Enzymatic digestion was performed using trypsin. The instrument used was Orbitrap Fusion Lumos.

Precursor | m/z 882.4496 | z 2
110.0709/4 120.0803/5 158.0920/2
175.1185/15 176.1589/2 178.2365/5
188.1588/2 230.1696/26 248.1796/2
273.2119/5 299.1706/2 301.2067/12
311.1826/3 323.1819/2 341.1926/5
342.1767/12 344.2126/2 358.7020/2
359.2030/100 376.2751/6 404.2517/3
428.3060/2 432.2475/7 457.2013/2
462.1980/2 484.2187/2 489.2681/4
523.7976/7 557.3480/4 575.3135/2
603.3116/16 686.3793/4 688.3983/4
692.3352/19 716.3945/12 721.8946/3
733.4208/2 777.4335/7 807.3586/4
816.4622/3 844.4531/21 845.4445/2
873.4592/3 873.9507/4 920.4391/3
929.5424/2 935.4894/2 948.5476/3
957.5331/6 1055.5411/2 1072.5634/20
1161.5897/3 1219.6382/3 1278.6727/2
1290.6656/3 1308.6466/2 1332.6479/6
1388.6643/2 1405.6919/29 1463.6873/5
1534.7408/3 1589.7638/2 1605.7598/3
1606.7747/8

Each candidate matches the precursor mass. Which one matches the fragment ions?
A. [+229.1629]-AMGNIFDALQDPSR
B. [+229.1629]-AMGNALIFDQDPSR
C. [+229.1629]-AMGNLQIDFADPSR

Choose C, [+229.1629]-AMGNLQIDFADPSR. Matched fragment ions of the b and y series: 13 for A, 12 for B and 20 for C.

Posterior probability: 99%
Fragment matches: 120.08 (F immonium) | 158.09 (y1-NH3) | 175.12 (y1) | 230.17 (cleaved tag) | 273.21 (a1) | 301.21 (b1) | 341.19 (y3-H2O) | 342.18 (y3-NH3) | 359.20 (y3) | 404.25 (a2) | 432.25 (b2) | 457.20 (y4-NH3) | 489.27 (b3) | 575.31 (a4) | 603.31 (b4) | 688.40 (a5) | 692.34 (y6) | 716.39 (b5) | 807.36 (y7) | 816.46 (a6) | 844.45 (b6) | 920.44 (y8) | 929.54 (a7) | 957.53 (b7) | 1055.54 (b8-NH3) | 1072.56 (b8) | 1161.59 (y10) | 1219.64 (b9) | 1290.67 (b10) | 1332.65 (y12) | 1388.66 (b11-NH3) | 1405.69 (b11) | 1463.69 (y13) | 1589.76 (b13)